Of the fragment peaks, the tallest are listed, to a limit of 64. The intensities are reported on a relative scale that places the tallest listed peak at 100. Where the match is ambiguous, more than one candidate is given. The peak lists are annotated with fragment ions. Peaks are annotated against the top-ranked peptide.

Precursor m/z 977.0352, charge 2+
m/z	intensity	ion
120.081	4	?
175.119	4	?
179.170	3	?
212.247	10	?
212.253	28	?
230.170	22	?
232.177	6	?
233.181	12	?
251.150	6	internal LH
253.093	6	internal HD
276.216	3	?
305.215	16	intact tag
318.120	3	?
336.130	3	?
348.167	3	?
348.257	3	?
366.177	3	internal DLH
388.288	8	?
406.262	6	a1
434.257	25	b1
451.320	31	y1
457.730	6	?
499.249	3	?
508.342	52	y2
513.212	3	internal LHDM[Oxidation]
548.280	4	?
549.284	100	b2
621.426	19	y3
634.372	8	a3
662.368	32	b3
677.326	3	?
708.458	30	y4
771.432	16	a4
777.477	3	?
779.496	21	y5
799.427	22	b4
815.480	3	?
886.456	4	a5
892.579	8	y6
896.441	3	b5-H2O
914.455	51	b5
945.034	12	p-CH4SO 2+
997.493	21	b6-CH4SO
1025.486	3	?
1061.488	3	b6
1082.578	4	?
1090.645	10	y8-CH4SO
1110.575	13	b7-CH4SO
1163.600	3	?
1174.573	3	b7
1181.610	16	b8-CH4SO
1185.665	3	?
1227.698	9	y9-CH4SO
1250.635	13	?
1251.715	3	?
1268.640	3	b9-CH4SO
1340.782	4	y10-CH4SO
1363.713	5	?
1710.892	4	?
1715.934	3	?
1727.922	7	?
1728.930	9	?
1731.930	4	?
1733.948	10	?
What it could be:
1. [TMTpro]-EDLHDM[Oxidation]LASLGK[TMTpro]: confident
Modified residues: a TMTpro tag on the N-terminus, oxidation on M6 and a TMTpro tag on K12 | Elemental formula: C72[13C]14H143N17[15N]4O27S | Share of listed intensity explained: 73% | Bonds covered: 11 of 11 | Observed mass: 1952.056 Da | Stretches of unproven order: none

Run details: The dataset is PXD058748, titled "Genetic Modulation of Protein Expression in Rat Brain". Taxon: Rattus norvegicus. The proteins were cleaved with trypsin. Spectra were acquired by HCD fragmentation; the instrument was Orbitrap Fusion.